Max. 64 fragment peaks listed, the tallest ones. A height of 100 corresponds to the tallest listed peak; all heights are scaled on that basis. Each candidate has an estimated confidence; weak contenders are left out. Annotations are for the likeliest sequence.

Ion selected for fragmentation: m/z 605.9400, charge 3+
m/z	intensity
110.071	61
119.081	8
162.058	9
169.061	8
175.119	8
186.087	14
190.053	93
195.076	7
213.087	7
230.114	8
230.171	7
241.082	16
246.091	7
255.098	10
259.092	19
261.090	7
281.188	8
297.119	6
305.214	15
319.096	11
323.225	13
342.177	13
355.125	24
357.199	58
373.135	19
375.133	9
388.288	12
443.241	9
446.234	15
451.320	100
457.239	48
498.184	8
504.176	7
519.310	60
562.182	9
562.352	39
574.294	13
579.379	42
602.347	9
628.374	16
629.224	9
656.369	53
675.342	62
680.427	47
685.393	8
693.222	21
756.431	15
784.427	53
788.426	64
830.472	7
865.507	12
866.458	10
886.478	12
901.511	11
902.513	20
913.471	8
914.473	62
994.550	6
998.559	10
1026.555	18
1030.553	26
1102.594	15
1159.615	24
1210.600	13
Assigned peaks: 451.320 = y1 +K(+304.21); 579.379 = y2 +Q; 680.427 = y3 +T; 865.507 = y5 +GQ; 994.550 = y6 +E; 190.053 = b1 +(+42.01)-M(+15.99); 319.096 = b2 +E; 562.182 = b4 +EN; 693.222 = b5 +M; 562.352 = y2-NH3; 255.098 = b2-CH4SO; 498.184 = b4-CH4SO; 629.224 = b5-CH4SO; 162.058 = a1; 355.125 = EEN-H2O internal; 373.135 = EEN internal; 375.133 = ENM internal; 504.176 = EENM internal; 305.214 = whole tag
Best candidate: (+42.01)-M(+15.99)EENMEEGQTQK(+304.21), 99%
Theoretical neutral mass: 1814.7987 Da; Error: -0.3 ppm; Explained intensity: 34%; Bond coverage: 9 of 11; From protein: Neuronal membrane glycoprotein M6-a (Gpm6a, Q812E9); Protein's organism: Rattus norvegicus; Residues the ladder does not order: E3-N4, G8-Q9
Probably mixed in: (+304.21)-VDHGAEIITQSPSR/3 at m/z 605.33, with 175.119 = y1; 446.234 = y4; 519.310 = b2; 574.294 = y5; 656.369 = b3; 675.342 = y6; 784.427 = b5; 788.426 = y7; 901.511 = y8; 913.471 = b6; 1026.555 = b7; 1030.553 = y9

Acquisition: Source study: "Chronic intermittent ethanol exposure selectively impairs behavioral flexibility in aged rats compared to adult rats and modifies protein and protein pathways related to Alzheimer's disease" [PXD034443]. Derived from Rattus norvegicus. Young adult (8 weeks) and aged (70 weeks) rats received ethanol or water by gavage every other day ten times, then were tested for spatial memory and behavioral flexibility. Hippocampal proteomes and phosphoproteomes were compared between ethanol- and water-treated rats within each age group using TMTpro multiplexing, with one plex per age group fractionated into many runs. The sample: material: hippocampus; time: aged (70 weeks old at start); tmt mix: ethanol gavage and water gavage rats; fraction: 19. Digest: trypsin. MS used: Q Exactive HF.